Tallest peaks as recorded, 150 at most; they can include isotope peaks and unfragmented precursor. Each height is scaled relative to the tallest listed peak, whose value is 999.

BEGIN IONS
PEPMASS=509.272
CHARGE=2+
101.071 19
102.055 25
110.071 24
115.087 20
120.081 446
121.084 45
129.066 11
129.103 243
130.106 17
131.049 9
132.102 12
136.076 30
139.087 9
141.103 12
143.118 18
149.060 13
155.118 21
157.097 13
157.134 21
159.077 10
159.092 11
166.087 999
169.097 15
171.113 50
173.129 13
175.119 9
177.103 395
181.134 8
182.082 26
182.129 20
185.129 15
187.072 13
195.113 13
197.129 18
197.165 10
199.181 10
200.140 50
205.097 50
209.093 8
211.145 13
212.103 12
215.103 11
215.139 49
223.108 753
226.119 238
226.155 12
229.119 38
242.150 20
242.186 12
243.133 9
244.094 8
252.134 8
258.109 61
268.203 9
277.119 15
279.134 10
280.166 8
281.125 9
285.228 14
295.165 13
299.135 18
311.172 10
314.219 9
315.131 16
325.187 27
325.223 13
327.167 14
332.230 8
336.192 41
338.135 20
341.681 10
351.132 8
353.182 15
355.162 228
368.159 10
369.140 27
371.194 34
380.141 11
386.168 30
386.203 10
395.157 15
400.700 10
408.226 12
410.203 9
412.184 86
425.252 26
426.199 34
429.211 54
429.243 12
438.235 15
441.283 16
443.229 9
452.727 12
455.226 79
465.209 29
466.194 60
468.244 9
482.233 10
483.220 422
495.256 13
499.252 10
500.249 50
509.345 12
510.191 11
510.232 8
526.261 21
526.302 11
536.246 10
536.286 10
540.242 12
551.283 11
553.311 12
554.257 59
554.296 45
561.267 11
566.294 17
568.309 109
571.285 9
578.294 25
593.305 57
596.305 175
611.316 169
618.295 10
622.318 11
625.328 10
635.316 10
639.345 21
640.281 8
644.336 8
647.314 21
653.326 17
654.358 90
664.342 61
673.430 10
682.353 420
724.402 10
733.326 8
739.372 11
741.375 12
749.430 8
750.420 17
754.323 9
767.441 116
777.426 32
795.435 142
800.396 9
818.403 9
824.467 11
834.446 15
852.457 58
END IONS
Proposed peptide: KAPQEGAIGF [very strong, 99%]
Molecular formula: C46H72N12O14 | Share of listed intensity explained: 70% | Backbone bonds with an ion: 7 of 9 | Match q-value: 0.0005 | Protein match: 26S proteasome non-ATPase regulatory subunit 3 (rpn-3, Q04908) | Location: 283-292 | Peptide ends: one end was not made by the enzyme | Residues the ladder does not order: K1-A2, P3-Q4
Annotation: 166.087 y1 +F; 223.108 y2 +G; 336.192 y3 +I; 818.403 y8; 200.140 b2 +KA; 425.252 b4 +PQ; 554.296 b5 +E; 611.316 b6 +G; 682.353 b7 +A; 341.681 b7^2; 795.435 b8 +I; 852.457 b9 +G; 205.097 y2-H2O; 800.396 y8-H2O; 182.129 b2-H2O; 280.166 b3-NH3; 408.226 b4-NH3; 536.286 b5-H2O; 593.305 b6-H2O; 664.342 b7-H2O; 777.426 b8-H2O; 834.446 b9-H2O; 526.302 a5; 654.358 a7; 767.441 a8; 824.467 a9; 129.066 int GA; 141.103 int AP-CO; 143.118 int IG-CO; 157.134 int AI-CO; 159.077 int EG-CO; 169.097 int AP; 171.113 int IG; 185.129 int AI; 187.072 int EG; 226.119 int PQ; 242.150 int GAI; 258.109 int QE; 315.131 int QEG; 355.162 int PQE; 371.194 int EGAI; 386.168 int QEGA; 412.184 int PQEG; 426.199 int APQE; 483.220 int PQEGA; 596.305 int PQEGAI; 101.071 imm. Q; 102.055 imm. E; 120.081 imm. F; 121.084 imm. F 13C

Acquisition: The origin of the sample is Caenorhabditis elegans. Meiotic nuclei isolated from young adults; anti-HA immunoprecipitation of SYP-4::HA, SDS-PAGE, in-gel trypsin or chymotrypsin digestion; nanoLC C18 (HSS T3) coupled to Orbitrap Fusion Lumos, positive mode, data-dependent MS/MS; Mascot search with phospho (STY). Sample conditions: strain: syp-4::ha(ie29); gfp::cosa-1(meIs8); genotype: HA-tagged SYP-4, GFP-tagged COSA-1; material: meiotic nuclei from germline; time: young adult (48 hours after L1); medium: peptone-enriched nematode growth medium with E. coli OP50; treatment: bait: anti-HA antibody (SYP-4::HA); extract: anti-HA immunoprecipitation, in-gel digestion. Enzyme: chymotrypsin.